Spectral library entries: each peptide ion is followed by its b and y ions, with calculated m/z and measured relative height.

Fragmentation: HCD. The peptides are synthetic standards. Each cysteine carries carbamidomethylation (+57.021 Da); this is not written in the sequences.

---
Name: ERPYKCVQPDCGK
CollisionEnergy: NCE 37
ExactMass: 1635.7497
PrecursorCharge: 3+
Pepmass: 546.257
mz: [147.113,204.134,286.151,288.626,364.165,417.700,467.234,479.192,546.267,576.245,674.362,803.372,834.393,963.402,1061.520]
ab: [120,100,230,60,519,270,90,200,330,999,340,60,70,40,50]
ion: ["y1","y2","b2","y5++","y3","b6++","b7++","y4","b4","y5","b5","y7","b6","y8","b8"]

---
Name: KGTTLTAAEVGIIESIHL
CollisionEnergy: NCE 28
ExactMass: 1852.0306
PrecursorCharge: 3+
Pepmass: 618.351
mz: [132.102,269.161,337.198,356.205,372.716,382.245,412.747,437.237,441.258,469.277,486.772,490.792,501.303,515.282,555.314,571.824,598.320,602.351,628.366,673.388,711.404,744.425,824.488,861.475,873.468,881.509,972.536,980.578,1029.557,1109.620,1142.642]
ab: [50,340,20,250,100,80,90,210,30,250,130,90,50,290,10,100,689,50,40,190,969,240,210,40,999,749,170,80,619,20,190]
ion: ["y1","y2","b7++","y6++","b8++","y3","y7++","b9++","y8++","y4","b10++","y9++","b5","b11++","y10++","b12++","y5","b6","b13++","b7","y6","b8","y7","b17++","b9","y8","b10","y9","b11","y10","b12"]

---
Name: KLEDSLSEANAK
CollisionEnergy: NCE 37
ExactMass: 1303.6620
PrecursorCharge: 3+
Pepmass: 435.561
mz: [147.113,218.150,242.186,332.193,371.229,403.230,486.256,532.273,573.288,619.305,686.372]
ab: [661,729,162,351,445,864,297,324,513,999,81]
ion: ["y1","y2","b2","y3","b3","y4","b4","y5","b5","y6","b6"]

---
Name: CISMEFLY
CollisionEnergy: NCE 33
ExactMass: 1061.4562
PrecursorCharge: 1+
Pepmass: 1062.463
mz: [274.122,295.165,361.154,492.194,621.237,768.305]
ab: [739,80,999,120,360,130]
ion: ["b2","y2","b3","b4","b5","b6"]

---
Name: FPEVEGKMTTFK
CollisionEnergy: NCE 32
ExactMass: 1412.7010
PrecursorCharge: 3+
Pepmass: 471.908
mz: [147.113,245.128,294.181,314.162,374.171,378.210,395.229,406.720,473.239,496.277,520.776,560.771,585.297,602.282,627.317,633.824,755.412,787.398,812.433,941.476,1040.544,1120.534,1169.587]
ab: [458,302,312,21,83,31,177,239,73,416,354,21,416,42,551,999,62,21,395,395,344,31,135]
ion: ["y1","b2","y2","y5++","b3","y6++","y3","y7++","b4","y4","y9++","b10++","y10++","b5","y5","y11++","y6","b7","y7","y8","y9","b10","y10"]

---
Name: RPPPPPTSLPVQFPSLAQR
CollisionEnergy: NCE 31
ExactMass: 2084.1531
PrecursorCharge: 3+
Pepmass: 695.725
mz: [175.119,176.111,224.637,254.161,273.163,303.178,321.690,336.195,372.214,374.215,409.730,415.730,448.267,472.272,473.759,487.299,520.798,570.332,571.819,574.331,634.362,671.383,707.896,743.420,818.452,819.454,830.452,943.536,946.510,1045.579,1139.657,1142.632,1267.716,1414.784]
ab: [70,20,50,230,70,30,20,170,20,50,40,70,10,130,20,30,120,30,200,110,40,999,60,50,470,190,290,689,400,100,80,440,40,40]
ion: ["y1","b3++","b4++","b2","b5++","y2","b6++","y6++","b7++","y3","y7++","b8++","b4","b9++","y8++","y4","b10++","b11++","y10++","y5","b12++","y6","b13++","b7","y7","y15++","b8","b9","y8","y9","b11","y10","b12","b13"]

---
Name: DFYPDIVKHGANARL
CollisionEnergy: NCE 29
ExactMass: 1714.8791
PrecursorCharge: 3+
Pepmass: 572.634
mz: [132.102,263.103,369.704,426.166,433.751,483.286,539.828,544.320,597.341,601.342,645.867,727.399,738.401,866.495,965.564]
ab: [20,250,50,30,30,40,80,10,110,110,999,250,170,60,20]
ion: ["y1","b2","y7++","b3","y8++","y9++","y10++","y5","y11++","y6","y12++","y13++","y7","y8","y9"]

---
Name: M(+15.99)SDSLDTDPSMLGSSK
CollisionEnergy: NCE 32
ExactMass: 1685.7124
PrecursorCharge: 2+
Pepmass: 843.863
mz: [147.113,234.145,235.075,321.177,350.102,378.198,437.134,491.282,550.218,622.323,665.245,709.355,766.292,806.408,881.319,921.435,1022.482,1137.509,1250.593,1337.625,1452.652,1539.684]
ab: [40,60,350,90,190,330,190,250,40,90,50,40,20,999,30,150,240,390,130,110,70,20]
ion: ["y1","y2","b2","y3","b3","y4","b4","y5","b5","y6","b6","y7","b7","y8","b8","y9","y10","y11","y12","y13","y14","y15"]

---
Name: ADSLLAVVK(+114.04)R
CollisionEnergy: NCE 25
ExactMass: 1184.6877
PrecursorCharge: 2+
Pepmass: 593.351
mz: [175.119,187.071,274.103,387.187,400.261,417.257,456.803,516.325,557.833,571.309,615.394,670.377,686.431,769.445,799.515,912.599,999.631,1011.583]
ab: [70,30,160,200,40,110,30,350,10,130,450,90,999,30,549,50,40,20]
ion: ["y1","b2","b3","b4","y6++","y2","y7++","y3","y9++","b6","y4","b7","y5","b8","y6","y7","y8","b9"]

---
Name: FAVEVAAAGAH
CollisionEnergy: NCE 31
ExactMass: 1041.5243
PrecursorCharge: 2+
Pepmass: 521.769
mz: [156.077,219.113,227.114,249.127,284.135,298.661,318.181,355.172,412.717,426.210,447.224,448.235,497.247,546.292,596.315,617.329,725.358,824.426,895.463]
ab: [370,999,80,60,210,40,260,260,90,330,230,40,639,40,659,40,639,400,120]
ion: ["y1","b2","y2","y6++","y3","y7++","b3","y4","y9++","y5","b4","y10++","y6","b5","y7","b6","y8","y9","y10"]